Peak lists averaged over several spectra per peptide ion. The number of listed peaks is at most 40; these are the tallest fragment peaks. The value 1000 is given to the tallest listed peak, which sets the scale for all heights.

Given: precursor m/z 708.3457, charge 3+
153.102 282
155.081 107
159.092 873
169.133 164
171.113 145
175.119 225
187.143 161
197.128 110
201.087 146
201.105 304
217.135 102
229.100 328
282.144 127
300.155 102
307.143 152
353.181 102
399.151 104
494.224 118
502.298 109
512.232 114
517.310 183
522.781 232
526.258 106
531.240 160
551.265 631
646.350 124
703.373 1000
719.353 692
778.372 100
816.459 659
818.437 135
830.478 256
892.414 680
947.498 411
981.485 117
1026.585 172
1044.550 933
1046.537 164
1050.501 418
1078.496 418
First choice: YDRETLN[+0.9840]WPMIGEQLTR
Chance of being right: 98%
Chemical formula: C93H143N25O30S
Monoisotopic mass: 2122.0153 Da
Bond coverage: 8 of 16
Organism: Escherichia coli
Order taken from the database: Y1-L6, N7-W8, Q14-T16
Ion assignments:
153.102 282 ?
155.081 107 ?
159.092 873 imm. W
169.133 164 ?
171.113 145 internal IG
175.119 225 y1
187.143 161 ?
197.128 110 ?
201.087 146 ?
201.105 304 internal PM-CO
217.135 102 ?
229.100 328 internal PM
282.144 127 internal IGE-H2O
300.155 102 internal IGE
307.143 152 ?
353.181 102 ?
399.151 104 ?
494.224 118 ?
502.298 109 ?
512.232 114 ?
517.310 183 y4
522.781 232 y9(2+)
526.258 106 ?
531.240 160 b8-H2O(2+)
551.265 631 ?
646.350 124 y5
703.373 1000 y6
719.353 692 ?
778.372 100 b6
816.459 659 y7
818.437 135 ?
830.478 256 ?
892.414 680 ?
947.498 411 y8
981.485 117 ?
1026.585 172 ?
1044.550 933 y9
1046.537 164 ?
1050.501 418 ?
1078.496 418 ?

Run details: The sample was sourced from Escherichia coli. Note that fragmentation was by HCD.